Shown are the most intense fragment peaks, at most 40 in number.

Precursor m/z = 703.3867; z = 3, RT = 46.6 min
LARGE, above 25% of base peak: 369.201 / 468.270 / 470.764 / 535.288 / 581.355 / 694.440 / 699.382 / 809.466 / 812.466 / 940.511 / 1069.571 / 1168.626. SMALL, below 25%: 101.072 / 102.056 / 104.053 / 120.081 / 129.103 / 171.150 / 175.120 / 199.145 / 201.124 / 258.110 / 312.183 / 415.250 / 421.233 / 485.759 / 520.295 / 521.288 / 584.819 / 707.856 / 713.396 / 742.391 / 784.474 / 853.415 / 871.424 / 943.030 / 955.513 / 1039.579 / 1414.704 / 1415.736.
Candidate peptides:
* VVGRDTALQEVMDIIVGHR, high
PTMs: none
Chemical formula: C90H154N28O28S
Precursor error: +8.3 ppm
Cleavages seen: 13 of 18
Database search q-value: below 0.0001
Source protein: PolyA polymerase family protein (DVU_1653, Q72BI3)
Position in protein: 394-412
Protein's organism: Nitratidesulfovibrio vulgaris
Observed mass: 2107.138 Da
Interpreted peaks:
imm(Q)	101.07
imm(E)	102.06
imm(M)	104.05
a2	171.15
y1	175.12
b2	199.15
int(QE)	258.11
y2	312.18
y3	369.20
y4	468.27
b9^2+	470.76
y9^2+	520.30
b10^2+	535.29
y5	581.36
b11^2+	584.82
y6	694.44
b7	699.38
b13^2+	707.86
a8	784.47
y7	809.47
b8	812.47
y9	1039.58
b10	1069.57
b13	1414.70

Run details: The study covers Nitratidesulfovibrio vulgaris str. Hildenborough and Methanococcus maripaludis S2. Digestion was done with trypsin. The fragmentation method was HCD, and the measurements were made on Orbitrap Exploris 480.